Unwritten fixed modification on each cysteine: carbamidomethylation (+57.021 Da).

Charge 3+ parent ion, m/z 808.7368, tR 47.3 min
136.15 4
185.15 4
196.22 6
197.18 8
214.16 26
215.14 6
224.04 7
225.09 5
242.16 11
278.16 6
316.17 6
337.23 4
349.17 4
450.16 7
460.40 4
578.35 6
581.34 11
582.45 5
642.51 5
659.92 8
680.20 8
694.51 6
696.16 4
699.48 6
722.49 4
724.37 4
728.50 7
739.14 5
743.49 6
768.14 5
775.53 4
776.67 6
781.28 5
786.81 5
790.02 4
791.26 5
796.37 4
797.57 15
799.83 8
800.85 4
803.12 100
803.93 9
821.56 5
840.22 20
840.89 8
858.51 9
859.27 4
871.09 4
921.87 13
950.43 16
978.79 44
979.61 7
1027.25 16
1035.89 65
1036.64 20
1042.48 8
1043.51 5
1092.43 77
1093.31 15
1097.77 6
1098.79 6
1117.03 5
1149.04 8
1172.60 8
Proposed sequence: QLINGGYTTRPSYDNAEQQLR
Confidence in the match: 99%
Chemical formula: C103H162N32O36 | Monoisotopic mass: 2423.1829 Da | Mass error: +2.3 ppm | Explained intensity: 56%
Marked peaks:
y7	858.51
y12++	739.14
y14++ +TT	840.22
y15++ +Y	921.87
y16++ +G	950.43
y17++ +G	978.79
y18++ +N	1035.89
y19++ +I	1092.43
y20++ +L	1149.04
b2 +QL	242.16
b15++	840.89
b2-H2O	224.04
a2	214.16
prec-H2O+++	803.12
immonium Y	136.15

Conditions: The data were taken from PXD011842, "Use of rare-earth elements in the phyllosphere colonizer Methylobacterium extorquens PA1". The sample was taken from Methylorubrum extorquens PA1. The sample: strain: PA1; material: bacterial cells. Proteins were proteolysed with trypsin. Instrument and fragmentation method: Orbitrap Fusion, HCD. Fragment tolerance: 0.5 m/z.